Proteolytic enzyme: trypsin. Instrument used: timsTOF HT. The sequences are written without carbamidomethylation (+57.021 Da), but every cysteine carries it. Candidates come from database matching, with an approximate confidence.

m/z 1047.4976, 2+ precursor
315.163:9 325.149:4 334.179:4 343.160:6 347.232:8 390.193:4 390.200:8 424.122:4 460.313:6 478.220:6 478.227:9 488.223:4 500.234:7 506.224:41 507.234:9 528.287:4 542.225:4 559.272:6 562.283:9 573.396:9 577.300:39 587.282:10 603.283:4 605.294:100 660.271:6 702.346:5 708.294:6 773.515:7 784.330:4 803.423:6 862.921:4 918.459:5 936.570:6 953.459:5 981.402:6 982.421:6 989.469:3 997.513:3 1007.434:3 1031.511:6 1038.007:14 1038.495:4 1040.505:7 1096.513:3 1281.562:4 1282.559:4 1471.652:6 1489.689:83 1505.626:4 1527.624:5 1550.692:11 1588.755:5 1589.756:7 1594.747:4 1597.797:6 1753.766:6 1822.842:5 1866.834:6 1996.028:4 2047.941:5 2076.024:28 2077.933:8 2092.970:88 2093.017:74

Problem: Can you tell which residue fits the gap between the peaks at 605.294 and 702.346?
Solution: The separation is 97.052, consistent with proline (P) at residue mass 97.053.

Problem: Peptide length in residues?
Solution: The peptide is 19 residues long.

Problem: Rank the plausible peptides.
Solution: N[Deamidated]GVAYVPDMDLDQITAENK
Confidence in the match: fairly confident

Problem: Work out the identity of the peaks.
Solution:
325.149 → b(4)-H2O+
334.179 → internal VAY
343.160 → b(4)+
390.200 → y(3)+
478.227 → a(5)+
488.223 → b(5)-H2O+
506.224 → b(5)+
562.283 → y(5)+
577.300 → a(6)+
587.282 → b(6)-H2O+
605.294 → b(6)+
702.346 → b(7)+
803.423 → y(7)+
918.459 → y(8)+
1038.495 → parent-H2O++
1471.652 → y(13)-H2O+
1489.689 → y(13)+
1588.755 → y(14)+
1589.756 → y(14)+ isotope
1822.842 → y(16)+

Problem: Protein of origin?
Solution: Aminopeptidase (D1631_08810, A0A3M7TH84), residues 281 to 299; it is shared, with other genes numbering 1.

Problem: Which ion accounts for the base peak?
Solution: m/z 605.294 is labelled b(6)+, which refers to the first 6 residues (NGVAYV), charge 1+.